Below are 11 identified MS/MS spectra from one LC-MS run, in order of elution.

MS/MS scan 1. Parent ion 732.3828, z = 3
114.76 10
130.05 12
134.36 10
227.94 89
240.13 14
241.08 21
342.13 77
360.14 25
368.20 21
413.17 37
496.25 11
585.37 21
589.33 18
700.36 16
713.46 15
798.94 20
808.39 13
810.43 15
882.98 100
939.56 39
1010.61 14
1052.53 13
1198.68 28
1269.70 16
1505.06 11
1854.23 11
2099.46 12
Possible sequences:
#1 (ac)-SETAPAAQQASTAPEKPAAAKK (confidence 0.90)
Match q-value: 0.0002
Marked peaks:
114.76 10 ?
130.05 12 b_1
134.36 10 ?
227.94 89 ?
240.13 14 APA internal
241.08 21 b_2-H2O
342.13 77 b_3-H2O
360.14 25 b_3
368.20 21 PAAQ internal
413.17 37 b_4-H2O
496.25 11 ?
585.37 21 y_6
589.33 18 ?
700.36 16 ?
713.46 15 y_7
798.94 20 y_16^2
808.39 13 ?
810.43 15 ?
882.98 100 y_18^2
939.56 39 y_9
1010.61 14 y_10
1052.53 13 ?
1198.68 28 y_12
1269.70 16 y_13
1505.06 11 ?
1854.23 11 ?
2099.46 12 ?

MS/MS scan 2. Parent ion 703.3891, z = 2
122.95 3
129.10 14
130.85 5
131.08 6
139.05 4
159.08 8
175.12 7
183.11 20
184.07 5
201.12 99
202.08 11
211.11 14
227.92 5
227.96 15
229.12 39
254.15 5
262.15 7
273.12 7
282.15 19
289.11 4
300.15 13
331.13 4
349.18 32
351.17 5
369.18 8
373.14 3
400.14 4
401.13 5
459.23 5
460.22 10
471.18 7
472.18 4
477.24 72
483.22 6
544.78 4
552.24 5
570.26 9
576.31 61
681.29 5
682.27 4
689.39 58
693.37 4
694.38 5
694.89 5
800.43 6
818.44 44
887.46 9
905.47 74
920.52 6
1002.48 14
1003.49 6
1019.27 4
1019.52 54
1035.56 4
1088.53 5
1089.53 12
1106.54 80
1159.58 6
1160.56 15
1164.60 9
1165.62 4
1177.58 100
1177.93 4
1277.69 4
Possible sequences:
#1 KLEDVKNSPTFK (confidence 0.90)
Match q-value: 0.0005
Marked peaks:
122.95 3 ?
129.10 14 y_1-H2O
130.85 5 ?
131.08 6 ?
139.05 4 ?
159.08 8 ?
175.12 7 ?
183.11 20 ?
184.07 5 ?
201.12 99 ?
202.08 11 ?
211.11 14 ?
227.92 5 ?
227.96 15 ?
229.12 39 ?
254.15 5 ?
262.15 7 ?
273.12 7 ?
282.15 19 ?
289.11 4 ?
300.15 13 ?
331.13 4 ?
349.18 32 ?
351.17 5 ?
369.18 8 ?
373.14 3 ?
400.14 4 ?
401.13 5 ?
459.23 5 ?
460.22 10 ?
471.18 7 ?
472.18 4 ?
477.24 72 ?
483.22 6 ?
544.78 4 ?
552.24 5 ?
570.26 9 ?
576.31 61 ?
681.29 5 ?
682.27 4 ?
689.39 58 ?
693.37 4 y_6
694.38 5 p-H2O^2
694.89 5 p-NH3^2
800.43 6 ?
818.44 44 ?
887.46 9 ?
905.47 74 ?
920.52 6 y_8
1002.48 14 ?
1003.49 6 ?
1019.27 4 ?
1019.52 54 ?
1035.56 4 y_9
1088.53 5 ?
1089.53 12 ?
1106.54 80 ?
1159.58 6 ?
1160.56 15 ?
1164.60 9 y_10
1165.62 4 ?
1177.58 100 ?
1177.93 4 ?
1277.69 4 y_11

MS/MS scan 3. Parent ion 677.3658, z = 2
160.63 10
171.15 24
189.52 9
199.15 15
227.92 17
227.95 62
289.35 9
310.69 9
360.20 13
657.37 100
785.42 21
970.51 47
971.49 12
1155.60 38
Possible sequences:
#1 VVGQGQQPSLANR (confidence 0.90)
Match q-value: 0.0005
Marked peaks:
160.63 10 ?
171.15 24 a_2
189.52 9 ?
199.15 15 b_2
227.92 17 ?
227.95 62 ?
289.35 9 ?
310.69 9 ?
360.20 13 y_3
657.37 100 y_6
785.42 21 y_7
970.51 47 y_9
971.49 12 ?
1155.60 38 y_11

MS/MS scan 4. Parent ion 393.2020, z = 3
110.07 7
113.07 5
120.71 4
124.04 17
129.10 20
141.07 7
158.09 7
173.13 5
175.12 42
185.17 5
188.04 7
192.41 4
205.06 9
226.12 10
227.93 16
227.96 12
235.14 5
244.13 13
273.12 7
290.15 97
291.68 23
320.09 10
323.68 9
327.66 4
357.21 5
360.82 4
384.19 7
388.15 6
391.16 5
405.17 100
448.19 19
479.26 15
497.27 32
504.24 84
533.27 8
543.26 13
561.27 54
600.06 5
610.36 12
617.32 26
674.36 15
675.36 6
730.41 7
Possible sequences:
#1 GM(ox)DKLIVDDR (confidence 0.99)
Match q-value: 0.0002
Marked peaks:
110.07 7 ?
113.07 5 ?
120.71 4 ?
124.04 17 ?
129.10 20 ?
141.07 7 b_2-CH4SO
158.09 7 y_1-NH3
173.13 5 ?
175.12 42 y_1
185.17 5 ?
188.04 7 ?
192.41 4 ?
205.06 9 b_2
226.12 10 ?
227.93 16 ?
227.96 12 ?
235.14 5 ?
244.13 13 DK internal
273.12 7 y_2-NH3
290.15 97 y_2
291.68 23 ?
320.09 10 b_3
323.68 9 ?
327.66 4 ?
357.21 5 DKL internal
360.82 4 ?
384.19 7 b_4-CH4SO
388.15 6 y_3-NH3
391.16 5 M(ox)DK internal
405.17 100 y_3
448.19 19 b_4
479.26 15 ?
497.27 32 b_5-CH4SO
504.24 84 y_4
533.27 8 a_5
543.26 13 b_5-H2O
561.27 54 b_5
600.06 5 ?
610.36 12 b_6-CH4SO
617.32 26 y_5
674.36 15 b_6
675.36 6 ?
730.41 7 y_6

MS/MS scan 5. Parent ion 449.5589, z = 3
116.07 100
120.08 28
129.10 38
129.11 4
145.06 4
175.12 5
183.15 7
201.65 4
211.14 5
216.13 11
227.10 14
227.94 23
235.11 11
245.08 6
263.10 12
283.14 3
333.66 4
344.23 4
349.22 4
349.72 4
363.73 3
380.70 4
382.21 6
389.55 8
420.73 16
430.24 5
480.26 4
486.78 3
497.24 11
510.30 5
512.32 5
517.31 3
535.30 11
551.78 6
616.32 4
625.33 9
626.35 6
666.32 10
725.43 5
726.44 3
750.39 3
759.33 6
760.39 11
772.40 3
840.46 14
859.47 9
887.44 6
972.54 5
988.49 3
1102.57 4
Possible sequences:
#1 SKKPAGGVDFDEP (confidence 0.99)
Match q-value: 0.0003
Marked peaks:
116.07 100 y_1
120.08 28 imm F
129.10 38 ?
129.11 4 ?
145.06 4 ?
175.12 5 ?
183.15 7 ?
201.65 4 ?
211.14 5 ?
216.13 11 b_2
227.10 14 y_2-H2O
227.94 23 ?
235.11 11 DF-CO internal
245.08 6 DE internal
263.10 12 DF internal
283.14 3 PAGG internal
333.66 4 ?
344.23 4 b_3
349.22 4 ?
349.72 4 ?
363.73 3 ?
380.70 4 ?
382.21 6 PAGGV internal
389.55 8 ?
420.73 16 b_9^2
430.24 5 ?
480.26 4 ?
486.78 3 ?
497.24 11 PAGGVD internal
510.30 5 ?
512.32 5 b_5
517.31 3 ?
535.30 11 ?
551.78 6 b_11^2
616.32 4 ?
625.33 9 ?
626.35 6 ?
666.32 10 ?
725.43 5 b_8
726.44 3 ?
750.39 3 ?
759.33 6 ?
760.39 11 ?
772.40 3 ?
840.46 14 b_9
859.47 9 ?
887.44 6 ?
972.54 5 ?
988.49 3 ?
1102.57 4 b_11

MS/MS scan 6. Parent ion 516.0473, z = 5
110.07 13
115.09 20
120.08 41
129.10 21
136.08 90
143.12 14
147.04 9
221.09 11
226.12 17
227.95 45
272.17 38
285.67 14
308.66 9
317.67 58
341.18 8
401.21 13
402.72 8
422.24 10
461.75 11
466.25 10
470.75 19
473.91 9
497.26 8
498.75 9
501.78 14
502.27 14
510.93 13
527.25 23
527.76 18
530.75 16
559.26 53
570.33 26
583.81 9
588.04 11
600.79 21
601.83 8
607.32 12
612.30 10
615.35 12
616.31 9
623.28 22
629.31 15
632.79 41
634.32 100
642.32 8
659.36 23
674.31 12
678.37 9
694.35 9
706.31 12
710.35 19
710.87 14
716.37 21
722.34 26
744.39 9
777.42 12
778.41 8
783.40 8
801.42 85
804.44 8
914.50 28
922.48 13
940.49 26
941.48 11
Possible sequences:
#1 YGLSAHPLTPQM(ox)FGSAGREHM(ox)EK (confidence 0.90)
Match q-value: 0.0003
Marked peaks:
110.07 13 imm H
115.09 20 ?
120.08 41 imm F
129.10 21 y_1-H2O
136.08 90 imm Y
143.12 14 ?
147.04 9 ?
221.09 11 b_2
226.12 17 ?
227.95 45 ?
272.17 38 ?
285.67 14 ?
308.66 9 ?
317.67 58 ?
341.18 8 ?
401.21 13 ?
402.72 8 ?
422.24 10 ?
461.75 11 b_9-H2O^2
466.25 10 ?
470.75 19 b_9^2
473.91 9 ?
497.26 8 ?
498.75 9 y_9-CH4SO^2
501.78 14 ?
502.27 14 ?
510.93 13 ?
527.25 23 ?
527.76 18 ?
530.75 16 y_9^2
559.26 53 y_10^2
570.33 26 ?
583.81 9 ?
588.04 11 ?
600.79 21 y_11-CH4SO^2
601.83 8 ?
607.32 12 ?
612.30 10 ?
615.35 12 ?
616.31 9 ?
623.28 22 ?
629.31 15 b_6
632.79 41 y_11^2
634.32 100 ?
642.32 8 ?
659.36 23 ?
674.31 12 y_12-CH4SO^2
678.37 9 ?
694.35 9 ?
706.31 12 y_12^2
710.35 19 ?
710.87 14 ?
716.37 21 ?
722.34 26 ?
744.39 9 ?
777.42 12 ?
778.41 8 ?
783.40 8 ?
801.42 85 ?
804.44 8 ?
914.50 28 ?
922.48 13 b_9-H2O
940.49 26 b_9
941.48 11 ?
Likely interfering peptide: KPEFLEGLPDKM(ox)K [z=3] - y_3 at 422.24; b_4 at 502.27; b_5 at 615.35; y_5 at 634.32; b_6 at 744.39; b_7 at 801.42; b_8 at 914.50

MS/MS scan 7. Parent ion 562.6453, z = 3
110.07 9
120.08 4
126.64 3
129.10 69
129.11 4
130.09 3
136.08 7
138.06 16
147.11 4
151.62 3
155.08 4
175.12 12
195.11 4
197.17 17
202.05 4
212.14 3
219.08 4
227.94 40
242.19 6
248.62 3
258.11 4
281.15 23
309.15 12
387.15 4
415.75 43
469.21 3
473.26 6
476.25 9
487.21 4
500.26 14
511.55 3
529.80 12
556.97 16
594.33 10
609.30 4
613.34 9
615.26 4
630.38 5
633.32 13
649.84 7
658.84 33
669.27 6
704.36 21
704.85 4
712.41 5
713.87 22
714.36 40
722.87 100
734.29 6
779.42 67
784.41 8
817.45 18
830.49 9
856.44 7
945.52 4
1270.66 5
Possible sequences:
#1 KIQEELDTVIGRER (confidence 0.99)
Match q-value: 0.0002
Marked peaks:
110.07 9 ?
120.08 4 ?
126.64 3 ?
129.10 69 ?
129.11 4 imm R
130.09 3 ?
136.08 7 ?
138.06 16 ?
147.11 4 ?
151.62 3 ?
155.08 4 ?
175.12 12 y_1
195.11 4 ?
197.17 17 ?
202.05 4 ?
212.14 3 ?
219.08 4 ?
227.94 40 ?
242.19 6 b_2
248.62 3 ?
258.11 4 QE internal
281.15 23 ?
309.15 12 ?
387.15 4 QEE internal
415.75 43 y_7^2
469.21 3 ?
473.26 6 y_8^2
476.25 9 ?
487.21 4 ?
500.26 14 y_4-NH3
511.55 3 ?
529.80 12 y_9^2
556.97 16 p-NH3^3
594.33 10 y_10^2
609.30 4 ?
613.34 9 y_5-NH3
615.26 4 ?
630.38 5 y_5
633.32 13 ?
649.84 7 y_11-H2O^2
658.84 33 y_11^2
669.27 6 ?
704.36 21 ?
704.85 4 ?
712.41 5 y_6-NH3
713.87 22 y_12-H2O^2
714.36 40 y_12-NH3^2
722.87 100 y_12^2
734.29 6 ?
779.42 67 y_13^2
784.41 8 ?
817.45 18 ?
830.49 9 y_7
856.44 7 b_7
945.52 4 ?
1270.66 5 ?

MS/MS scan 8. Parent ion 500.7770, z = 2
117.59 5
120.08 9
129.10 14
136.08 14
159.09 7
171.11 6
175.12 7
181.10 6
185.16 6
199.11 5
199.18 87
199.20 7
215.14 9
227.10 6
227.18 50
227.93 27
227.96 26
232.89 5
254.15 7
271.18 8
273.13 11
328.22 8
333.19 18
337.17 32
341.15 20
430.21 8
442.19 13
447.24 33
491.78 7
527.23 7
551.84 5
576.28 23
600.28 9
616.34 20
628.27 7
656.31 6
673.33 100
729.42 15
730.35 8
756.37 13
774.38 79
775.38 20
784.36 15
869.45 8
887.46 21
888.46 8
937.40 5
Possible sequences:
#1 ILTPENWK (confidence 0.99)
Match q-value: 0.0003
Marked peaks:
117.59 5 ?
120.08 9 ?
129.10 14 y_1-H2O
136.08 14 ?
159.09 7 imm W
171.11 6 TP-CO internal
175.12 7 ?
181.10 6 TP-H2O internal
185.16 6 ?
199.11 5 TP internal
199.18 87 a_2
199.20 7 ?
215.14 9 LT internal
227.10 6 PE internal
227.18 50 b_2
227.93 27 ?
227.96 26 ?
232.89 5 ?
254.15 7 ?
271.18 8 ?
273.13 11 ?
328.22 8 b_3
333.19 18 y_2
337.17 32 y_5^2
341.15 20 PEN internal
430.21 8 y_3-NH3
442.19 13 ?
447.24 33 y_3
491.78 7 p-H2O^2
527.23 7 ?
551.84 5 ?
576.28 23 y_4
600.28 9 ?
616.34 20 ?
628.27 7 ?
656.31 6 y_5-NH3
673.33 100 y_5
729.42 15 ?
730.35 8 ?
756.37 13 y_6-H2O
774.38 79 y_6
775.38 20 ?
784.36 15 ?
869.45 8 y_7-H2O
887.46 21 y_7
888.46 8 ?
937.40 5 ?

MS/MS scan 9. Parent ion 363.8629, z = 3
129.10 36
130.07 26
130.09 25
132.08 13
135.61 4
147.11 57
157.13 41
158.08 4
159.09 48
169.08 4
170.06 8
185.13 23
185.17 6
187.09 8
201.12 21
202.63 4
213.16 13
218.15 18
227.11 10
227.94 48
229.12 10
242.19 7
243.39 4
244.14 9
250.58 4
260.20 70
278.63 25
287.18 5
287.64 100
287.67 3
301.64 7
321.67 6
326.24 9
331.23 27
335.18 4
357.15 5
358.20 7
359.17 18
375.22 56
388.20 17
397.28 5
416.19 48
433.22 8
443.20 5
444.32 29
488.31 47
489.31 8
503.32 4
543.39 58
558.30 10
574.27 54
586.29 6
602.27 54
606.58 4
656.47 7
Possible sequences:
#1 SRDGWLDLK (confidence 0.99)
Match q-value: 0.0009
Marked peaks:
129.10 36 y_1-H2O
130.07 26 ?
130.09 25 y_1-NH3
132.08 13 ?
135.61 4 ?
147.11 57 y_1
157.13 41 ?
158.08 4 ?
159.09 48 imm W
169.08 4 ?
170.06 8 ?
185.13 23 ?
185.17 6 ?
187.09 8 ?
201.12 21 ?
202.63 4 ?
213.16 13 ?
218.15 18 ?
227.11 10 b_2-NH3
227.94 48 ?
229.12 10 ?
242.19 7 y_2-H2O
243.39 4 ?
244.14 9 b_2
250.58 4 ?
260.20 70 y_2
278.63 25 ?
287.18 5 ?
287.64 100 ?
287.67 3 ?
301.64 7 b_5^2
321.67 6 ?
326.24 9 ?
331.23 27 ?
335.18 4 ?
357.15 5 ?
358.20 7 y_3-NH3
359.17 18 b_3
375.22 56 y_3
388.20 17 a_4
397.28 5 ?
416.19 48 b_4
433.22 8 ?
443.20 5 ?
444.32 29 ?
488.31 47 y_4
489.31 8 ?
503.32 4 ?
543.39 58 ?
558.30 10 ?
574.27 54 a_5
586.29 6 ?
602.27 54 b_5
606.58 4 ?
656.47 7 ?

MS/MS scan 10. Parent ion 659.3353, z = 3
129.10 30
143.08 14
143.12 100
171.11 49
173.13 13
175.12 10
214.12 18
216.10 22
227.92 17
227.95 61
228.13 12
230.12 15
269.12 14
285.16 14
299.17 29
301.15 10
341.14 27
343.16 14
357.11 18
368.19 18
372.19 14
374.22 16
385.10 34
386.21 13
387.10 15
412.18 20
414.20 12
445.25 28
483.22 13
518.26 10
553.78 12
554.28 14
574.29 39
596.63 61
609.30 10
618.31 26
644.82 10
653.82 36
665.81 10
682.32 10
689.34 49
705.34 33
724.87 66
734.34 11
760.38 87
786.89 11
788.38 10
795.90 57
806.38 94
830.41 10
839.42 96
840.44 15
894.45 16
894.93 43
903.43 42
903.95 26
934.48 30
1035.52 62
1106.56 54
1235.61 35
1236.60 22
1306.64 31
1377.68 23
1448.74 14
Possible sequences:
#1 AVQSAAAAAEATKTMEAAAGR (confidence 0.99)
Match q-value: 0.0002
Marked peaks:
129.10 30 ?
143.08 14 AA internal
143.12 100 a_2
171.11 49 b_2
173.13 13 ?
175.12 10 y_1
214.12 18 AAA internal
216.10 22 QS internal
227.92 17 ?
227.95 61 ?
228.13 12 VQ internal
230.12 15 SAA internal
269.12 14 ?
285.16 14 AAAA internal
299.17 29 b_3
301.15 10 SAAA internal
341.14 27 ?
343.16 14 AAAE internal
357.11 18 ?
368.19 18 b_4-H2O
372.19 14 ?
374.22 16 y_4
385.10 34 ?
386.21 13 b_4
387.10 15 ?
412.18 20 ?
414.20 12 ?
445.25 28 y_5
483.22 13 ?
518.26 10 y_10^2
553.78 12 y_11^2
554.28 14 ?
574.29 39 y_6
596.63 61 ?
609.30 10 y_12-H2O^2
618.31 26 y_12^2
644.82 10 y_13-H2O^2
653.82 36 y_13^2
665.81 10 ?
682.32 10 ?
689.34 49 y_14^2
705.34 33 y_7
724.87 66 y_15^2
734.34 11 ?
760.38 87 y_16^2
786.89 11 y_17-H2O^2
788.38 10 y_8-H2O
795.90 57 y_17^2
806.38 94 y_8
830.41 10 y_18-H2O^2
839.42 96 y_18^2
840.44 15 ?
894.45 16 y_19-H2O^2
894.93 43 y_19-NH3^2
903.43 42 y_19^2
903.95 26 ?
934.48 30 y_9
1035.52 62 y_10
1106.56 54 y_11
1235.61 35 y_12
1236.60 22 ?
1306.64 31 y_13
1377.68 23 y_14
1448.74 14 y_15

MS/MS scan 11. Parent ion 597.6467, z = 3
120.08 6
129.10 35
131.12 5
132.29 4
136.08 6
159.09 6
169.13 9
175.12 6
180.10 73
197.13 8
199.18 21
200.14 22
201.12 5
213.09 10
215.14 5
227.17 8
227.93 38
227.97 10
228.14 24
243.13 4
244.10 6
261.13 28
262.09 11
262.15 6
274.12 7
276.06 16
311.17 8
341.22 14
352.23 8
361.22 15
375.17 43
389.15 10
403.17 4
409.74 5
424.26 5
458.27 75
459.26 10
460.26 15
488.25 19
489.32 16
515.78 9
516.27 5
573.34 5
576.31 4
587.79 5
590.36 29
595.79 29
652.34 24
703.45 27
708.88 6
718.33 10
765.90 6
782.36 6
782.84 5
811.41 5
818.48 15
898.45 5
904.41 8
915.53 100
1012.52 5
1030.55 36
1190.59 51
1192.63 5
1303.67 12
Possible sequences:
#1 LM(ox)NLIC(cam)DPDLTKVSR (confidence 0.99)
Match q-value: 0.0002
Marked peaks:
120.08 6 ?
129.10 35 ?
131.12 5 ?
132.29 4 ?
136.08 6 ?
159.09 6 ?
169.13 9 ?
175.12 6 y_1
180.10 73 ?
197.13 8 b_2-CH4SO
199.18 21 LI-CO internal
200.14 22 NL-CO internal
201.12 5 ?
213.09 10 DP internal
215.14 5 LT internal
227.17 8 LI internal
227.93 38 ?
227.97 10 ?
228.14 24 NL internal
243.13 4 ?
244.10 6 ?
261.13 28 b_2
262.09 11 M(ox)N internal
262.15 6 y_2
274.12 7 IC(cam) internal
276.06 16 C(cam)D internal
311.17 8 b_3-CH4SO
341.22 14 NLI internal
352.23 8 y_6^2
361.22 15 y_3
375.17 43 b_3
389.15 10 IC(cam)D internal
403.17 4 ?
409.74 5 y_7^2
424.26 5 b_4-CH4SO
458.27 75 y_8^2
459.26 10 ?
460.26 15 a_4
488.25 19 b_4
489.32 16 y_4
515.78 9 y_9^2
516.27 5 ?
573.34 5 y_5-NH3
576.31 4 p-CH4SO^3
587.79 5 ?
590.36 29 y_5
595.79 29 y_10^2
652.34 24 y_11^2
703.45 27 y_6
708.88 6 y_12^2
718.33 10 ?
765.90 6 y_13^2
782.36 6 ?
782.84 5 ?
811.41 5 ?
818.48 15 y_7
898.45 5 ?
904.41 8 ?
915.53 100 y_8
1012.52 5 ?
1030.55 36 y_9
1190.59 51 y_10
1192.63 5 ?
1303.67 12 y_11

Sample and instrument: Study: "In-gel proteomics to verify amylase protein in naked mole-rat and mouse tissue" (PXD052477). Organisms in this study: Mus musculus and Heterocephalus glaber. Conditions of this sample: extract: in-gel tryptic digest. Peptides were generated by digestion with trypsin. Peptides were fragmented with HCD and the spectra were recorded on Orbitrap Exploris 480.